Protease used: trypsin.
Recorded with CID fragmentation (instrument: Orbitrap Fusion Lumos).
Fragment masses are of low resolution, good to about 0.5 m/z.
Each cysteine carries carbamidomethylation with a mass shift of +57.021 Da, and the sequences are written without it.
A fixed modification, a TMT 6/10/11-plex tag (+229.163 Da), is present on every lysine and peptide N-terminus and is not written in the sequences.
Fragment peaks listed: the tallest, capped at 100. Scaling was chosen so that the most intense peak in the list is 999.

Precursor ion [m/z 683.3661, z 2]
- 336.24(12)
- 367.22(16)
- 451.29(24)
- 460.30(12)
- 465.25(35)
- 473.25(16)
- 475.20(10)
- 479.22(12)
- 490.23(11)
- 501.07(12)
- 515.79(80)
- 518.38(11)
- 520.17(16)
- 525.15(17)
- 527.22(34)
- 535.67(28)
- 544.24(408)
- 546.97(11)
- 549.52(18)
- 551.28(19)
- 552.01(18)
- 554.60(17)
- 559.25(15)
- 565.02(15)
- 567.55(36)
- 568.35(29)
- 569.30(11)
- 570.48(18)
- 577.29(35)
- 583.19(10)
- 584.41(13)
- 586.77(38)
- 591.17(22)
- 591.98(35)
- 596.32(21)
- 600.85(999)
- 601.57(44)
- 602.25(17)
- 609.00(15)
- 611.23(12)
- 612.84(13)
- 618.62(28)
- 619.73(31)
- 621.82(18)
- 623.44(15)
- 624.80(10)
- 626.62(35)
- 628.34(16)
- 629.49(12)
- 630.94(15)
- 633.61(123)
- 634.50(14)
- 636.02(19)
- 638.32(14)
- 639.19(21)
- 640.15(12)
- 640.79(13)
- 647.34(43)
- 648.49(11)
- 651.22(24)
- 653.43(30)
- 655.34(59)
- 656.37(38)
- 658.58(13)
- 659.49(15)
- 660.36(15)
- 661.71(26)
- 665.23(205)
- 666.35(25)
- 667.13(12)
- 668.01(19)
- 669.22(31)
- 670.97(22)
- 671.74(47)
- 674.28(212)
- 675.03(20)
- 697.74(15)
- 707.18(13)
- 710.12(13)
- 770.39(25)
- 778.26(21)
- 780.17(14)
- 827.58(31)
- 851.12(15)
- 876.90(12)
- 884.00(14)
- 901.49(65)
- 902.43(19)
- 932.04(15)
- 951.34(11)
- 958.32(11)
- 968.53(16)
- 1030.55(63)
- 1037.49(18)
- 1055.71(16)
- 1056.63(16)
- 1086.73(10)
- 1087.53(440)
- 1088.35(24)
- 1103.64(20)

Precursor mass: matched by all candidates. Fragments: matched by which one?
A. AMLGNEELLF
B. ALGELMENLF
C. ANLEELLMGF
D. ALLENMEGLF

The answer is D.

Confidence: very strong
Marked peaks:
- 465.25: y4
- 527.22: b3
- 596.32: y5
- 656.37: b4
- 674.28: p-H2O++
- 770.39: b5
- 901.49: b6
- 902.43: b6 iso1
- 1030.55: b7
- 1087.53: b8
- 1088.35: b8 iso1